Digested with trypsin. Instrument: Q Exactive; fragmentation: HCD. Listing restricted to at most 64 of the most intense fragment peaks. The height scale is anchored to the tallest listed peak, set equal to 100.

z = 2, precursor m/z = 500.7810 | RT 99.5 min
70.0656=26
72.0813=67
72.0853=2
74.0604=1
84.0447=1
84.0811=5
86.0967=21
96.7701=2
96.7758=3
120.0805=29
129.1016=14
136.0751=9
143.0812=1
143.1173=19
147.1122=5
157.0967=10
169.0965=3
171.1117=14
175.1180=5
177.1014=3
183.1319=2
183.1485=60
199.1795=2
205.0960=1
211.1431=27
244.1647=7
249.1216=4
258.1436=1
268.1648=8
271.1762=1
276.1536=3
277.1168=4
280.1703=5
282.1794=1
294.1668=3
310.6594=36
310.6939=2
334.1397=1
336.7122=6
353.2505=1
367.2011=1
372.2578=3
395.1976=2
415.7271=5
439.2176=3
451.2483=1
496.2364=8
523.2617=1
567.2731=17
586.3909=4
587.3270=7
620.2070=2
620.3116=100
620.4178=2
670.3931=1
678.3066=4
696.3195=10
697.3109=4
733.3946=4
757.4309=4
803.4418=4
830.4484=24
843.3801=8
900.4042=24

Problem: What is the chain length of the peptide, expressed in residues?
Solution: It contains 9 residues.

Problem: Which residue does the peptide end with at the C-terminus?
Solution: Arginine (R).

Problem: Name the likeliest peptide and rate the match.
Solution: VAPIPQGYR
ID confidence: 99%

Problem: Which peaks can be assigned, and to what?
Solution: 70.0656 is imm. P, 72.0813 is imm. V, 84.0447 is imm. Q-NH3, 86.0967 is imm. L/I, 136.0751 is imm. Y, 143.1173 is a2, 169.0965 is internal-AP, 171.1117 is b2, 175.1180 is y1, 183.1485 is internal-PI-CO, 211.1431 is internal-PI, 268.1648 is b3, 282.1794 is internal-API, 310.6594 is y5²⁺, 367.2011 is y6²⁺, 395.1976 is y3, 415.7271 is y7²⁺, 451.2483 is y8²⁺, 523.2617 is y4, 620.3116 is y5, 733.3946 is y6, 830.4484 is y7
Probable second peptide in the scan: YGRPLLGC(cam)TIKPK, charge 3, m/z 501.62; its peaks: 147.1122 is y1, 244.1647 is y2, 372.2578 is y3, 586.3909 is y5, 587.3270 is b5, 757.4309 is b7, 803.4418 is y7